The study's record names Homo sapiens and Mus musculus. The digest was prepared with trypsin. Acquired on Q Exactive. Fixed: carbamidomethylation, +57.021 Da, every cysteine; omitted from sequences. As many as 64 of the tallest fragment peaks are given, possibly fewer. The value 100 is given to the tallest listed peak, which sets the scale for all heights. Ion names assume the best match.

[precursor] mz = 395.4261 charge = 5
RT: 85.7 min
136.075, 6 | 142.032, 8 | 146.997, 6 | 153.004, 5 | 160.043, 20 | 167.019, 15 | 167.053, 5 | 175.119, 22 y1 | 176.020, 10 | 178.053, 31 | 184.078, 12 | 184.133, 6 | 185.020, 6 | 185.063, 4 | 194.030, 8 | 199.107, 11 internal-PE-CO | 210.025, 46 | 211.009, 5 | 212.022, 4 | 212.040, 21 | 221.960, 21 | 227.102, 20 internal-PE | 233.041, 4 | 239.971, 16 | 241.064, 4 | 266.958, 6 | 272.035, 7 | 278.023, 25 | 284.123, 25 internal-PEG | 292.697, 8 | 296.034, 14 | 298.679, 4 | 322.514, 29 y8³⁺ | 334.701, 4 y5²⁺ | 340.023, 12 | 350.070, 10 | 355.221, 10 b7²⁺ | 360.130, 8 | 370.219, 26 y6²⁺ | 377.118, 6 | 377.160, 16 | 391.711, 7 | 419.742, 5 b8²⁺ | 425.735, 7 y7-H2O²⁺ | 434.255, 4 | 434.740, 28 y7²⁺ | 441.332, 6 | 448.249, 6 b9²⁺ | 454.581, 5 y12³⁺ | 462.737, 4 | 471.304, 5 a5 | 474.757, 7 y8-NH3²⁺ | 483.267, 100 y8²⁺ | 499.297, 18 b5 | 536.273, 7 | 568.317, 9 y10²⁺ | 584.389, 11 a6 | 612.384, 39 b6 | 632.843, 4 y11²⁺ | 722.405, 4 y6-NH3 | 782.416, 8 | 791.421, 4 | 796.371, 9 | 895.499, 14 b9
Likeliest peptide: ISRAALPEGLPEASRLHR (99%)
Modifications: none; Chemical formula: C85H145N29O25; Calculated mass: 1972.0966 Da; Explained intensity: 49%; Bonds covered: 10 of 17; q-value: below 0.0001; Protein: Growth/differentiation factor 15 (GDF15, Q99988); Order not shown by the fragments: I1-A5, S14-H17